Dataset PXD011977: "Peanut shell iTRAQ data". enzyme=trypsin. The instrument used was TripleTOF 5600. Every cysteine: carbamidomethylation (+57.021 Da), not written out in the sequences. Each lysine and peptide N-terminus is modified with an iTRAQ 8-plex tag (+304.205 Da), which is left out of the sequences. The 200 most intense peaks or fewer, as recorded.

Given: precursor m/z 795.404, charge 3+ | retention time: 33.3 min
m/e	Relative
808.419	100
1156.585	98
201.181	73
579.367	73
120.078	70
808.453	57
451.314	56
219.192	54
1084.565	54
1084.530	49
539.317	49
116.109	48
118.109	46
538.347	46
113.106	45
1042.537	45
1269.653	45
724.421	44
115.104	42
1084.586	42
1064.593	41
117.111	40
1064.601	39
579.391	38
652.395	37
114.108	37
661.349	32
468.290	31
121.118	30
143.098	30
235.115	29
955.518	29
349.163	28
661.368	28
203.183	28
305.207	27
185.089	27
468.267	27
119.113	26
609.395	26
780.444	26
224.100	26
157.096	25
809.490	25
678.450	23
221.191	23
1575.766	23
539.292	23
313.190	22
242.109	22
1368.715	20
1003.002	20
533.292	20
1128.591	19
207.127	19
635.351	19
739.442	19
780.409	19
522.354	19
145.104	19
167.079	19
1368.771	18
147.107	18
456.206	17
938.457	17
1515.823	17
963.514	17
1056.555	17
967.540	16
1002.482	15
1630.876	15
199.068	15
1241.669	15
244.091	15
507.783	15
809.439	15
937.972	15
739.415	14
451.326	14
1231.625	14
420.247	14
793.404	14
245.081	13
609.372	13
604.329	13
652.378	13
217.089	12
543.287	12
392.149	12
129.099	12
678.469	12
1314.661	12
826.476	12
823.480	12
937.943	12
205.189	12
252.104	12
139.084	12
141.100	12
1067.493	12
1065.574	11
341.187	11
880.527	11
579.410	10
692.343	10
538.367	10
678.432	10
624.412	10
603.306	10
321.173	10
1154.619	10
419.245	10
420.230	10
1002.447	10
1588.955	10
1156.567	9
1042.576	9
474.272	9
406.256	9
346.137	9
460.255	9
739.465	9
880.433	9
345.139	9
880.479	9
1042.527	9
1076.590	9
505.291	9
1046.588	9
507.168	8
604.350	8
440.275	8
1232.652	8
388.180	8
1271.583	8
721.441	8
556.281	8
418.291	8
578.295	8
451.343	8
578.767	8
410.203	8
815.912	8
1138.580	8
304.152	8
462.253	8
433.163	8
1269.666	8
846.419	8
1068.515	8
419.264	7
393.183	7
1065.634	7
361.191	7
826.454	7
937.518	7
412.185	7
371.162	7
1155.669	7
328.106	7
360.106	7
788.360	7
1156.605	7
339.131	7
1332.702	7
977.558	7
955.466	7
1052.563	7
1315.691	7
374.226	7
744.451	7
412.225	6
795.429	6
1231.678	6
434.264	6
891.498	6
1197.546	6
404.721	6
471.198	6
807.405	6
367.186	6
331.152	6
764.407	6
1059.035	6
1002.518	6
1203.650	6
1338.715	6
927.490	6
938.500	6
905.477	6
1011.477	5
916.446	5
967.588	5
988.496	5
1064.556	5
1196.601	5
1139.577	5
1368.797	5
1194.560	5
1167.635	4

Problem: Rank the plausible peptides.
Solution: YAISSEEFTNEMVGAK (prob. 99%)

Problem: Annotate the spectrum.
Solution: 113.106 (reporter ion); 114.108 (reporter ion); 115.104 (reporter ion); 116.109 (reporter ion); 117.111 (reporter ion); 118.109 (reporter ion); 119.113 (reporter ion); 121.118 (reporter ion); 451.314 (y1); 522.354 (y2); 539.317 (b2); 579.367 (y3); 624.412 (a3); 652.395 (b3); 678.450 (y4); 739.442 (b4); 808.453 (b5-H2O); 809.490 (y5); 826.476 (b5); 955.518 (b6); 1052.563 (y7); 1056.555 (a7); 1084.530 (b7); 1231.625 (b8); 1314.661 (b9-H2O); 1575.766 (b11)
Looks chimeric with: NNAGFPHNIVFDEDEIPSGVDASK (4+, m/z 795.90): 609.395 (y3); 724.421 (y4); 967.540 (y7); 1042.537 (b7); 1064.593 (y8); 1156.585 (b8); 1269.666 (b9)